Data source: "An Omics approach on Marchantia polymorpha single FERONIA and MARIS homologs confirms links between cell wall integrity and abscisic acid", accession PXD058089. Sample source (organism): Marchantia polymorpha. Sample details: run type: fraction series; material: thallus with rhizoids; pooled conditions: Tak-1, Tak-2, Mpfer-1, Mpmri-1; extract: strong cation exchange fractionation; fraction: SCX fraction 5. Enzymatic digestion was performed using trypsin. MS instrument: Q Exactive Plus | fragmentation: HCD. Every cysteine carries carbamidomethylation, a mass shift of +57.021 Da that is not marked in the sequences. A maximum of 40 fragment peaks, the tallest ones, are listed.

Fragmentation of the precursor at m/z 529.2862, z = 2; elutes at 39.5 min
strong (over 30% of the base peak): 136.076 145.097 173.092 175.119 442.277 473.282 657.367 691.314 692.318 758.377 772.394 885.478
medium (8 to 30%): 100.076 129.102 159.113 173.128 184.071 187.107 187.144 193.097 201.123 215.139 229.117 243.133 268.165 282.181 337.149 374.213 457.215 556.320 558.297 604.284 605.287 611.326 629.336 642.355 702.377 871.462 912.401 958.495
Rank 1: ATLDTNPGIR
Certainty: 0.99
Also possible: none found
Modified residues: none; Formula: C44H76N14O16; Calculated mass: 1056.5564 Da; Share of listed intensity explained: 33%; Backbone bonds with an ion: 6 of 9; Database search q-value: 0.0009; Protein's organism: Marchantia polymorpha; Residues the ladder does not order: A1-T2, P7-I9
Identified fragments: 145.097 a(2), 173.092 b(2), 175.119 y(1), 268.165 b(3)-18, 442.277 y(4), 556.320 y(5), 657.367 y(6), 772.394 y(7), 885.478 y(8)